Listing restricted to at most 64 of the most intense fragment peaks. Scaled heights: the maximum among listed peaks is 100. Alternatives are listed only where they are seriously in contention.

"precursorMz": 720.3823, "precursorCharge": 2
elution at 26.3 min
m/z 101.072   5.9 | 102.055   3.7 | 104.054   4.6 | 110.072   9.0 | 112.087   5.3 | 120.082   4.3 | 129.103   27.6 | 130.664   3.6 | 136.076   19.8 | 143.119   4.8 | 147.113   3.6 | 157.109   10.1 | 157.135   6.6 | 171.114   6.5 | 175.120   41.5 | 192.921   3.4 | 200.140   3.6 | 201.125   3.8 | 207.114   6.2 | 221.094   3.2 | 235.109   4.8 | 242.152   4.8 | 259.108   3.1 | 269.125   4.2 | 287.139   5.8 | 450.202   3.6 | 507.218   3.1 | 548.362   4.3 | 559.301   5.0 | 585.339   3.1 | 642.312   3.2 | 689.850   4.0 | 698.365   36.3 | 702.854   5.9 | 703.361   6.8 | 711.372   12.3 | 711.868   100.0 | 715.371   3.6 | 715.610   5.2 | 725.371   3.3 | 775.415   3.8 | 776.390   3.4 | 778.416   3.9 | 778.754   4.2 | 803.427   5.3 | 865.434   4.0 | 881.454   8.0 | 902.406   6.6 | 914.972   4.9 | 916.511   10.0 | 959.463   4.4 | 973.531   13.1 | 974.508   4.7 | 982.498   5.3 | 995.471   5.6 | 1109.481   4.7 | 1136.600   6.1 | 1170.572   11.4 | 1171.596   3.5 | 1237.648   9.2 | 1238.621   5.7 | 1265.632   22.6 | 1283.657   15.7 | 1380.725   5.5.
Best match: RLGMTPFLGYER, almost certain
PTMs: none | Elemental formula: C65H102N18O17S | Monoisotopic mass: 1438.7391 Da | Share of listed intensity explained: 60% | Cleavages seen: 9 of 11 | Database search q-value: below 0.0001 | Source protein: Alanine--tRNA ligase (alaS, A0A8S0WYL7) | Species: Acididesulfobacillus acetoxydans | Measured neutral mass: 1438.750 Da | Order not fixed by the main ion series: G3-M4, P6-F7
Identified fragments:
- Imm-E, 102.055
- Imm-M, 104.054
- Imm-R-NH3, 112.087
- Imm-F, 120.082
- Imm-Y, 136.076
- internal LG-CO, 143.119
- y1-H2O, 157.109
- internal LG, 171.114
- y1, 175.120
- internal GY, 221.094
- y2-NH3, 287.139
- y3-NH3, 450.202
- y4-NH3, 507.218
- b5, 559.301
- parent-H2O 2+, 711.372
- parent-NH3 2+, 711.868
- b7, 803.427
- y7, 881.454
- b8, 916.511
- b9, 973.531
- y8, 982.498
- b10, 1136.600
- y10, 1170.572
- a11, 1237.648
- b11, 1265.632
- y11, 1283.657

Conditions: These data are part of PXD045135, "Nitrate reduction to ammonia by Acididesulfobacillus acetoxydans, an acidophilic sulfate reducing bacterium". This one is from Acididesulfobacillus acetoxydans. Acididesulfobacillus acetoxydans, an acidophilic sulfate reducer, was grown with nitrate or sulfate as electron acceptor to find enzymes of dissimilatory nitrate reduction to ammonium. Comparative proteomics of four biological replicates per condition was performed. The sample: strain: DSM 29876; material: cells; medium: anoxic basal medium with glycerol and yeast extract; time: mid-exponential phase; treatment: nitrate as electron acceptor (20 mM nitrate). Protease: trypsin. Mass spectrometer: Orbitrap Exploris 480. Fragmentation method: HCD.